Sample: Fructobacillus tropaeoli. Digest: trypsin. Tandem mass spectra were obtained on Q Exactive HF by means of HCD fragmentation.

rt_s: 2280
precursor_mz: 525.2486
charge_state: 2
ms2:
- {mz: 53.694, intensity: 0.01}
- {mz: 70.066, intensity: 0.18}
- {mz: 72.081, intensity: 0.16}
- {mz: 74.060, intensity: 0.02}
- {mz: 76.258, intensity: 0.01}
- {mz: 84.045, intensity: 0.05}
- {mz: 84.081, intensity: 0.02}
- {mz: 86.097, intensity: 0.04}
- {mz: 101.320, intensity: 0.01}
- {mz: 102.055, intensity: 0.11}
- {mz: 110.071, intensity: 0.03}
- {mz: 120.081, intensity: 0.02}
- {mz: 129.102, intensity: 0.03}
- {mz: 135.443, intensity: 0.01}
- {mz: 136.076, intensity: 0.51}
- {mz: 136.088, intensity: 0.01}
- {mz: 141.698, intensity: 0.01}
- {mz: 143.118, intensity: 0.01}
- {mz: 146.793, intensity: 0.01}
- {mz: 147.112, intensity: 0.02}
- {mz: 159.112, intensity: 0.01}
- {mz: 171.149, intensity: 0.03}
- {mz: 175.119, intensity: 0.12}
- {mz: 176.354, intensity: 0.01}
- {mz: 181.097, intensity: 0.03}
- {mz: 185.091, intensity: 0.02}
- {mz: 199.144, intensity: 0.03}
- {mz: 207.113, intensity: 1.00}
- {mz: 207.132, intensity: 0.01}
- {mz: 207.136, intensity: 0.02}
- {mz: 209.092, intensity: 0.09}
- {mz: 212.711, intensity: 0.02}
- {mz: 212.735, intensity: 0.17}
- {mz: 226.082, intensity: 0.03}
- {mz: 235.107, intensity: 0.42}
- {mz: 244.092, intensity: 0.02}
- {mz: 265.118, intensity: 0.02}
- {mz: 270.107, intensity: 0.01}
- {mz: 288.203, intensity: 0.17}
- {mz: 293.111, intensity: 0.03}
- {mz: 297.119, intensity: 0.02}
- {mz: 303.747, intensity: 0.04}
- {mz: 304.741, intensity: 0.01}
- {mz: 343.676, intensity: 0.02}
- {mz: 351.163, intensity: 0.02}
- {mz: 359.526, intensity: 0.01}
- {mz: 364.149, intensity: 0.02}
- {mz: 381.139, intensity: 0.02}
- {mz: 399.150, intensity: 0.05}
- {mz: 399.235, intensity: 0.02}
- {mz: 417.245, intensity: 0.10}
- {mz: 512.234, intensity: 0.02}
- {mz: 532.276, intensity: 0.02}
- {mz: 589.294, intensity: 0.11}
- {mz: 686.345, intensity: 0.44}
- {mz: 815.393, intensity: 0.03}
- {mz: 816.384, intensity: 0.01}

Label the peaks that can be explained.
immonium P (70.066) | immonium E-H2O (84.045) | immonium L/I (86.097) | immonium E (102.055) | immonium Y (136.076) | y1 (175.119) | a2 (207.113) | b2 (235.107) | int. YE-CO (265.118) | int. PGD (270.107) | y2 (288.203) | int. YE (293.111) | y6²⁺ (343.676) | b3 (364.149) | int. EPGD (399.150) | y3-H2O (399.235) | y3 (417.245) | int. PGDEI (512.234) | y4 (532.276) | y5 (589.294) | y6 (686.345) | y7 (815.393)

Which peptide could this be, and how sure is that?
1) AYEPGDEIR (very high, 99%)